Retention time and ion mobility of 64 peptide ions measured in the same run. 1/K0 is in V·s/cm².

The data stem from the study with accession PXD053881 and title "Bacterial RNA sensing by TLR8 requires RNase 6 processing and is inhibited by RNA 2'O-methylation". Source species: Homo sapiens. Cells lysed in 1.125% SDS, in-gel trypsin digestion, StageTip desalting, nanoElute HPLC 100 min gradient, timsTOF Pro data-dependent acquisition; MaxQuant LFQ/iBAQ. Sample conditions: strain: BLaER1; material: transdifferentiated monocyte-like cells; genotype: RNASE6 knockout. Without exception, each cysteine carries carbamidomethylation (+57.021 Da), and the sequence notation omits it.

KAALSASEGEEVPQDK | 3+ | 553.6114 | 14.7 min | 0.803
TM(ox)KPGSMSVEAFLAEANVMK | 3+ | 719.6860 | 79.4 min | 0.876
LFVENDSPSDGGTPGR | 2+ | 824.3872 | 33.7 min | 1.015
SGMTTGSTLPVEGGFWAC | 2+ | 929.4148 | 83.9 min | 1.114
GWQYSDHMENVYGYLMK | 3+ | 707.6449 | 73.4 min | 0.937
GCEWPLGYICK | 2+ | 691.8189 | 70.7 min | 0.950
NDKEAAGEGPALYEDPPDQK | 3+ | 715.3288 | 27.6 min | 0.859
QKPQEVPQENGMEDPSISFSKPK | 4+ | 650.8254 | 40.6 min | 0.874
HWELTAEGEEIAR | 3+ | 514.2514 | 45.4 min | 0.821
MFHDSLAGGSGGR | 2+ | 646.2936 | 15.2 min | 0.923
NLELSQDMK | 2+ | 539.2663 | 29.7 min | 0.897
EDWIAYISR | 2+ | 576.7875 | 72.9 min | 0.880
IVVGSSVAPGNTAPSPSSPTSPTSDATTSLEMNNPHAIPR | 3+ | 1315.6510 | 63.1 min | 1.134
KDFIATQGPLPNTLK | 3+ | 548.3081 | 50.6 min | 0.804
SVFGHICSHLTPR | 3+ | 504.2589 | 34.9 min | 0.847
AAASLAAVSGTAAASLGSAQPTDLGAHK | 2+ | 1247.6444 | 64.7 min | 1.507
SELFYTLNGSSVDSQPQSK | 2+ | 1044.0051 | 60.8 min | 1.162
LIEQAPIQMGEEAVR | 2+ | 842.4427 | 60.2 min | 1.048
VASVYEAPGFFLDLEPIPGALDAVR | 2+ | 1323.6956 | 93.7 min | 1.369
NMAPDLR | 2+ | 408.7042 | 46.1 min | 0.743
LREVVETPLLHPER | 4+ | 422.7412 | 39.9 min | 0.771
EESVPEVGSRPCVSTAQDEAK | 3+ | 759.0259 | 31.1 min | 0.894
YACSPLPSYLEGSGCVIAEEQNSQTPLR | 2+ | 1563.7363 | 77.7 min | 1.475
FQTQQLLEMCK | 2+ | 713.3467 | 58.4 min | 0.981
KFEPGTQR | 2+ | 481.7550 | 5.8 min | 0.809
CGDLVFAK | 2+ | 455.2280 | 30.3 min | 0.815
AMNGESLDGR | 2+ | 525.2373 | 12.1 min | 0.838
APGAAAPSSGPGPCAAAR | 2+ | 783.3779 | 15.1 min | 0.981
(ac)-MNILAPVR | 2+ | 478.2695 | 77.4 min | 0.817
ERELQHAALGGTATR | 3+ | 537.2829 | 10.1 min | 0.833
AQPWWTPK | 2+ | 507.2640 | 47.7 min | 0.830
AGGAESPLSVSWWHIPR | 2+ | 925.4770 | 77.7 min | 1.152
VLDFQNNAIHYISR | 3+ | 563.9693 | 61.5 min | 0.840
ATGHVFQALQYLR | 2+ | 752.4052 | 61.7 min | 1.046
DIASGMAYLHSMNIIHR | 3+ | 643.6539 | 71.9 min | 0.898
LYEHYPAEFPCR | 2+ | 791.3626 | 40.1 min | 1.017
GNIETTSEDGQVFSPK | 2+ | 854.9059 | 37.0 min | 1.067
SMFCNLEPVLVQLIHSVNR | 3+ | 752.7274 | 93.2 min | 1.016
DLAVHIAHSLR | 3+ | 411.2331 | 32.7 min | 0.747
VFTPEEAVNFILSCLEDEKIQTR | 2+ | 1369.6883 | 94.4 min | 1.408
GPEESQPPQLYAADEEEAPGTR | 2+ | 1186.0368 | 45.2 min | 1.213
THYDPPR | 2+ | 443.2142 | 6.1 min | 0.832
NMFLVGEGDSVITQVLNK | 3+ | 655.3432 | 87.6 min | 0.924
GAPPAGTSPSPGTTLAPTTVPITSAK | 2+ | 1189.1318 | 57.2 min | 1.305
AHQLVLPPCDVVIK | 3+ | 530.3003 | 55.6 min | 0.781
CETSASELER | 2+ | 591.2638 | 11.4 min | 0.875
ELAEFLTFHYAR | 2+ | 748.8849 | 71.8 min | 1.043
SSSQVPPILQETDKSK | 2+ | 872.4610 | 35.8 min | 1.100
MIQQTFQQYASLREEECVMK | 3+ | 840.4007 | 66.2 min | 1.036
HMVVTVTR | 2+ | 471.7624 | 11.1 min | 0.821
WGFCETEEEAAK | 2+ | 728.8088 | 44.0 min | 1.002
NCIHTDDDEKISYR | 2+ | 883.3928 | 15.4 min | 1.084
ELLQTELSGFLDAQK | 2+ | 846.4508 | 84.1 min | 1.086
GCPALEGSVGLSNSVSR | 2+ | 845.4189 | 46.8 min | 1.035
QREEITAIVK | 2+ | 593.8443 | 21.8 min | 0.890
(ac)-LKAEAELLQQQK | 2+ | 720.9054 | 44.1 min | 1.027
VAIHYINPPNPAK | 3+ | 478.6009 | 35.8 min | 0.744
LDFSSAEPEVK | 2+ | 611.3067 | 44.6 min | 0.910
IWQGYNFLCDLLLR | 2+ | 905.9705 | 93.9 min | 1.105
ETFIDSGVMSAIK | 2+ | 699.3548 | 70.3 min | 0.943
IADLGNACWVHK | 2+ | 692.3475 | 39.7 min | 0.996
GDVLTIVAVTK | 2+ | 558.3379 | 62.2 min | 0.897
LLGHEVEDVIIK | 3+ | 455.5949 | 52.7 min | 0.734
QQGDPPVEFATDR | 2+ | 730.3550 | 35.7 min | 0.976